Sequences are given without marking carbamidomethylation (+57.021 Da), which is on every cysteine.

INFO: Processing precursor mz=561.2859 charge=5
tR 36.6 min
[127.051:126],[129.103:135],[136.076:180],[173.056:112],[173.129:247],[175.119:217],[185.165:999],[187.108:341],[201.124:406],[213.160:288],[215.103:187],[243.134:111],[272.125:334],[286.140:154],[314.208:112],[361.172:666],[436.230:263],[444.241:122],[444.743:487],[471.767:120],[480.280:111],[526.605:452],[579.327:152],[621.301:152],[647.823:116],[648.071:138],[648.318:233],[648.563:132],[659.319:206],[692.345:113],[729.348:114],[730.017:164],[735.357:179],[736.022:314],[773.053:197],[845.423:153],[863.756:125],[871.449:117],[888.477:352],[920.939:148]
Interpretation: VLGDVIEVHGKH[+15.9949]EERQDEHGFISR (25%); else VLGDVIEVHGKHEERQDEH[+15.9949]GFISR (5%)
Fragment assignments (best match):
a2 185.165
int. GDV 272.125
y18+++ 736.022
b2 213.160
y1 175.119
int. LGD 286.140
y7 845.423
y5 579.327
y15++ 920.939

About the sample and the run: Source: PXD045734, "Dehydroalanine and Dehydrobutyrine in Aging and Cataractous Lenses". The sample derives from Homo sapiens. Conditions of this sample: material: lens fiber cells; extract: urea-insoluble fraction; lens region: inner nucleus. The protein sample was treated with trypsin for digestion. Precursors were fragmented using HCD; instrument: Q Exactive.